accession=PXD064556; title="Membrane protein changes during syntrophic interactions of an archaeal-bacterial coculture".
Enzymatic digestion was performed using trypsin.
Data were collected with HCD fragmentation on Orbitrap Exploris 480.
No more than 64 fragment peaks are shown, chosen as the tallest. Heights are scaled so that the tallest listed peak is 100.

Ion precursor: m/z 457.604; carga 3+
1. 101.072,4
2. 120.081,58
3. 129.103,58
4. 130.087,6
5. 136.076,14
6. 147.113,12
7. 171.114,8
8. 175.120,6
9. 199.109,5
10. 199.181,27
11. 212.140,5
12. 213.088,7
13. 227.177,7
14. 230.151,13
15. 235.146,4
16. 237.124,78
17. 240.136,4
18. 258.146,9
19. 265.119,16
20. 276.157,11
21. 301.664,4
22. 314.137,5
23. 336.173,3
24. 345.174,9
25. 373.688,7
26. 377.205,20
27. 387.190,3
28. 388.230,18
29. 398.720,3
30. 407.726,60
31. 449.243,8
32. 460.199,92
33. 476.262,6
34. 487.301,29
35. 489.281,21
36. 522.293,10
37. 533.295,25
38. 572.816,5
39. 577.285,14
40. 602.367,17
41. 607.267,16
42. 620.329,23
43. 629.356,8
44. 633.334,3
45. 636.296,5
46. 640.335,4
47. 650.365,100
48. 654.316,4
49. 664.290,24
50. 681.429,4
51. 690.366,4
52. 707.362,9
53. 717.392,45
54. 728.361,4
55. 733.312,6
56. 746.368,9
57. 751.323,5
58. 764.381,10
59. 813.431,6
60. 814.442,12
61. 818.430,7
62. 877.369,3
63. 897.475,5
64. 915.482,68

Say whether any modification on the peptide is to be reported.
None.

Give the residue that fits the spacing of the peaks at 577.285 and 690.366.
For a gap of 113.081, the match is leucine or isoleucine (L/I), with residue mass 113.084.

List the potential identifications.
* LLTKPGALTAEEK, 0.99

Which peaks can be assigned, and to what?
915.482 [y9]; 129.103 [y1-H2O]; 199.181 [a2]; 577.285 [y5]; 147.113 [y1]; 276.157 [y2]; 522.293 [y10++]; 258.146 [y2-H2O]; 629.356 [y12++]; 449.243 [y9-H2O++]; 818.430 [y8]; 227.177 [b2]; 130.087 [y1-NH3]; 897.475 [y9-H2O]; 572.816 [y11++]; 690.366 [y6]; 681.429 [b7]; 387.190 [y3-H2O]
Likely also present: RGMDFGSSGVTEK (3+), giving 345.174 [b3]; 377.205 [y3]; 460.199 [b4]; 533.295 [y5]; 607.267 [b5]; 620.329 [y6]; 664.290 [b6]; 707.362 [y7]; 751.323 [b7]; 764.381 [y8]